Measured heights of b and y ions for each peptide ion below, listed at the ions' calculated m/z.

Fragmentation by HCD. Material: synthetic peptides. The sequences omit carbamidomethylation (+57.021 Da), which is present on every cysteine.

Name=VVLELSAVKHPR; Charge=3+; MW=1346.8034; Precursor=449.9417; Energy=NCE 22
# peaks
199.144 / 14 = b2
272.172 / 1 = y2
397.735 / 2 = y7++
409.231 / 3 = y3
454.277 / 6 = y8++
518.799 / 10 = y9++
575.341 / 100 = y10++
624.875 / 14 = y11++

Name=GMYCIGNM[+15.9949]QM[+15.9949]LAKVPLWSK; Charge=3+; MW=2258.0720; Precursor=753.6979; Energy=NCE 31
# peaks
147.113 / 11 = y1
189.069 / 17 = b2
234.145 / 33 = y2
352.133 / 25 = b3
420.224 / 30 = y3
512.163 / 11 = b4
533.308 / 4 = y4
594.844 / 1 = y10++
630.361 / 100 = y5
658.873 / 5 = y11++
729.429 / 19 = y6
732.391 / 10 = y12++
789.413 / 10 = y13++
817.923 / 77 = y14++
857.524 / 11 = y7
874.465 / 35 = y15++
928.561 / 17 = y8
954.481 / 20 = y16++
1036.012 / 6 = y17++
1041.646 / 9 = y9
1188.681 / 5 = y10

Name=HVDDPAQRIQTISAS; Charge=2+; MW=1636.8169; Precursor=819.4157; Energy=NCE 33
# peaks
106.050 / 2 = y1
177.087 / 3 = y2
237.135 / 85 = b2
264.119 / 3 = y3
352.162 / 16 = b3
460.223 / 5 = b8++
467.188 / 61 = b4
516.765 / 4 = b9++
564.241 / 1 = b5
580.794 / 21 = b10++
631.318 / 29 = b11++
635.278 / 2 = b6
687.860 / 16 = b12++
731.376 / 18 = b13++
763.337 / 3 = b7
766.894 / 7 = b14++
875.495 / 4 = y8
919.438 / 3 = b8
1003.553 / 2 = y9
1032.522 / 4 = b9
1074.590 / 3 = y10
1160.581 / 4 = b10
1171.643 / 100 = y11
1261.628 / 2 = b11
1286.670 / 13 = y12
1401.697 / 41 = y13
1500.765 / 12 = y14

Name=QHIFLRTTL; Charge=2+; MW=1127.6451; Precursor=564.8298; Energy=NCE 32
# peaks
132.102 / 2 = y1
233.150 / 2 = y2
266.125 / 12 = b2
379.209 / 7 = b3
490.298 / 15 = y4
499.283 / 10 = b8++
500.801 / 12 = y8++
603.382 / 22 = y5
750.451 / 100 = y6
863.535 / 97 = y7
1000.594 / 2 = y8

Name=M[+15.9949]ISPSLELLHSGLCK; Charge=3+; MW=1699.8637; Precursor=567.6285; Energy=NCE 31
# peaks
147.113 / 8 = y1
261.127 / 37 = b2
307.143 / 11 = y2
348.159 / 23 = b3
351.174 / 12 = y6++
407.716 / 4 = y7++
420.228 / 2 = y3
464.258 / 6 = y8++
477.249 / 6 = y4
528.779 / 9 = y9++
564.281 / 29 = y5
585.321 / 12 = y10++
628.837 / 20 = y11++
677.363 / 86 = y12++
701.340 / 36 = y6
720.879 / 100 = y13++
774.370 / 2 = b7
777.421 / 5 = y14++
814.424 / 24 = y7
927.508 / 19 = y8
1056.551 / 16 = y9
1169.635 / 6 = y10
1256.667 / 9 = y11

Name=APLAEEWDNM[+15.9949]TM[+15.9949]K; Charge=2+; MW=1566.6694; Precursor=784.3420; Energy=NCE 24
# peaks
147.113 / 13 = y1
169.097 / 63 = b2
282.181 / 78 = b3
294.148 / 14 = y2
353.218 / 70 = b4
395.196 / 19 = y3
482.261 / 53 = b5
542.231 / 9 = y4
608.236 / 3 = y9++
611.304 / 53 = b6
643.755 / 6 = y10++
656.274 / 37 = y5
700.297 / 15 = y11++
748.823 / 100 = y12++
771.301 / 53 = y6
797.383 / 22 = b7
912.410 / 21 = b8
957.380 / 60 = y7
1026.453 / 4 = b9
1086.423 / 50 = y8
1173.488 / 5 = b10
1215.466 / 50 = y9
1274.536 / 3 = b11
1286.503 / 52 = y10
1399.587 / 22 = y11
1421.571 / 4 = b12

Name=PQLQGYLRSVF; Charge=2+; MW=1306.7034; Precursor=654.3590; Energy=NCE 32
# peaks
166.086 / 9 = y1
226.119 / 100 = b2
265.155 / 1 = y2
339.203 / 24 = b3
467.261 / 8 = b4
478.769 / 5 = b8++
508.288 / 8 = y4
522.285 / 11 = b9++
524.283 / 1 = b5
571.819 / 6 = b10++
605.833 / 1 = y10++
621.372 / 11 = y5
687.346 / 2 = b6
784.435 / 8 = y6
841.457 / 58 = y7
956.531 / 1 = b8
969.515 / 51 = y8
1043.563 / 2 = b9
1082.599 / 80 = y9
1210.658 / 12 = y10